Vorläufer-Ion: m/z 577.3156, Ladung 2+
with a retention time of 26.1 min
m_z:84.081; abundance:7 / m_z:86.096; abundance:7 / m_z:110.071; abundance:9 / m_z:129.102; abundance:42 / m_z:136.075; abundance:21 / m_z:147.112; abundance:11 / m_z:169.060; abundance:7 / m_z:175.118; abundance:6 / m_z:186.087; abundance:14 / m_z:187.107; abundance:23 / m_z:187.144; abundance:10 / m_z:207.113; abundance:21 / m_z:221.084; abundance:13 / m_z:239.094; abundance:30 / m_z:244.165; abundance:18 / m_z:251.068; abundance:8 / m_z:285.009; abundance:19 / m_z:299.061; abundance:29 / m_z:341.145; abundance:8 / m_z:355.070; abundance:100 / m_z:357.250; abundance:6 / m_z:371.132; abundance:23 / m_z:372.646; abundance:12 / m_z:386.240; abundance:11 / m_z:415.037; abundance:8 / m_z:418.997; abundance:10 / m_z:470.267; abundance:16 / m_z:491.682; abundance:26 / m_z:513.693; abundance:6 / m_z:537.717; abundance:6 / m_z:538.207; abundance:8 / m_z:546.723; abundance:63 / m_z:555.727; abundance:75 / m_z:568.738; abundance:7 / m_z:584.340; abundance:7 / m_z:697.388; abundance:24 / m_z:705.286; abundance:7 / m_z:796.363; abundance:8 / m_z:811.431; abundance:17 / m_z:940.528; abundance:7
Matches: {"DVKNPQDLPK": "firm"}
Modified residues: none
Formula: C50H84N14O17
Monoisotopic mass: 1152.6139 Da
Backbone bonds with an ion: 6 of 9
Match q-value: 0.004
Stretches of unproven order: D1-V2, P5-D7
Annotation:
y1 +K: 147.112
y2 +P: 244.165
y3 +L: 357.250
y6 +PQD: 697.388
y7 +N: 811.431
y8^2 +K: 470.267
y1-H2O: 129.102
a2: 187.107
immonium K-NH3: 84.081
immonium L/I: 86.096

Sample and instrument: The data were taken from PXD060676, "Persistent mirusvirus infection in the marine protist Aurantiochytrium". The sample: organism: Aurantiochytrium limacinum; strain: ATCC MYA-1381. The peptides result from digestion with trypsin. Tandem mass spectra were obtained on Orbitrap Fusion Lumos by means of HCD fragmentation.